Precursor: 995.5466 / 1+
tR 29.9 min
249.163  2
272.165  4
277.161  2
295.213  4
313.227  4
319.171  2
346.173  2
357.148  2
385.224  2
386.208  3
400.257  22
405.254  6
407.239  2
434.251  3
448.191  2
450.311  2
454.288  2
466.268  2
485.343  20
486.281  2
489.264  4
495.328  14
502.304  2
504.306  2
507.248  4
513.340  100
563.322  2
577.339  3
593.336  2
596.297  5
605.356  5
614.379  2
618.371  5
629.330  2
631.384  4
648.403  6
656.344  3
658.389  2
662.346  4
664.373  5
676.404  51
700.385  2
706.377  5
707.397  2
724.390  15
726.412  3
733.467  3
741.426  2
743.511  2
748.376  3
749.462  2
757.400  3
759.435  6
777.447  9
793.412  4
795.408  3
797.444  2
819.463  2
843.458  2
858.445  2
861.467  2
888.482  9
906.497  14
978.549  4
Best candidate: SLAKIYTEA, high, 99%
Mods: none | Elemental formula: C45H74N10O15 | Mass error: +5.8 ppm | Share of listed intensity explained: 72% | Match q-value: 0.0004 | Taxon: Homo sapiens | Order taken from the database: S1-A3
Annotation:
* 272.165 = b3
* 313.227 = internal LAK
* 400.257 = b4
* 405.254 = internal KIY
* 485.343 = a5
* 495.328 = b5-18
* 507.248 = internal IYTE
* 513.340 = b5
* 596.297 = y5
* 648.403 = a6
* 658.389 = b6-18
* 676.404 = b6
* 706.377 = y6-18
* 724.390 = y6
* 749.462 = a7
* 759.435 = b7-18
* 777.447 = b7
* 888.482 = b8-18
* 906.497 = b8

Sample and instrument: In terms of species, the sample is from Homo sapiens. Conditions of this sample: material: pancreatic islets; clinical group: non-diabetic donor; treatment: none (untreated); extract: HLA class I-bound peptides (W6/32 immunoprecipitation). These peptides were analyzed without prior protease digestion. Analysis was carried out on timsTOF SCP.